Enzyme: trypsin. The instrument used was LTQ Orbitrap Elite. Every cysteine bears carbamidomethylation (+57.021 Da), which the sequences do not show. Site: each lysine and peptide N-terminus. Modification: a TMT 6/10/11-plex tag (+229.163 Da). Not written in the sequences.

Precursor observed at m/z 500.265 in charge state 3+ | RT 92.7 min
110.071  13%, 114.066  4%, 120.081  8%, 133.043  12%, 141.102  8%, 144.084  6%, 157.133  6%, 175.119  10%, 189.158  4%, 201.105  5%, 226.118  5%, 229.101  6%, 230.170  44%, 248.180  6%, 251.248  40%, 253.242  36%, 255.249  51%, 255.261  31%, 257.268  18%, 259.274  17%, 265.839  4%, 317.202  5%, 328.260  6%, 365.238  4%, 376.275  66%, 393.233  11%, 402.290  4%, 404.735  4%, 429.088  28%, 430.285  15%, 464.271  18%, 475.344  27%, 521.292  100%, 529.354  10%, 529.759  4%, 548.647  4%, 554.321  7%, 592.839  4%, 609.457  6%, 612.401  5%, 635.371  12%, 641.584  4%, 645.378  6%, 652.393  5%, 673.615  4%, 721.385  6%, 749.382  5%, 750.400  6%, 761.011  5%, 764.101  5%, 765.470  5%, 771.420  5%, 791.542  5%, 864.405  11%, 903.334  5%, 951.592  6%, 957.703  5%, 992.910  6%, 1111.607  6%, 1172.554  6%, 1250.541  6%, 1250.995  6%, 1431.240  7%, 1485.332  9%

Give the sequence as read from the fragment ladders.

Precursor m/z = 500.265, charge = 3+, neutral mass = 1497.773 Da.

y ions in order from the C-terminus, measured from water plus a proton (19.018):
y1 376.275: +357.257 = K(+229.16)
y2 475.344: +99.069 = V
y3 635.371: +160.027 = C(+57.02)
y4 750.400: +115.029 = D
Subtracting the last y ion from MH+: 748.38 = residues not identified by this step

b series, reading in from the N-terminus, initial value a proton (1.007):
b1 393.233: +392.226 = Y with the terminal +229.16
b2 464.271: +71.038 = A
b3 521.292: +57.021 = G
b5 749.382: +228.090 = a gap that could be M + P, or N + N
b6 864.405: +115.023 = D
The last b ion falls 616.36 short of MH+ minus water, which corresponds to residues not identified by this step

Partial sequence: YAG[gap 228.090]DCVK.

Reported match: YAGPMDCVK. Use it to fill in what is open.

228.090 = PM (calculated 228.093)
Whole peptide: calculated 1497.773 Da, measured 1497.773.

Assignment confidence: near certain, 99%
Peak assignments: 133.04 immonium C(cam), 226.12 internal AGP, 230.17 intact tag, 365.24 a1, 376.28 y1, 393.23 b1, 464.27 b2, 475.34 y2, 521.29 b3, 635.37 y3, 721.39 a5, 749.38 b5, 750.40 y4, 864.41 b6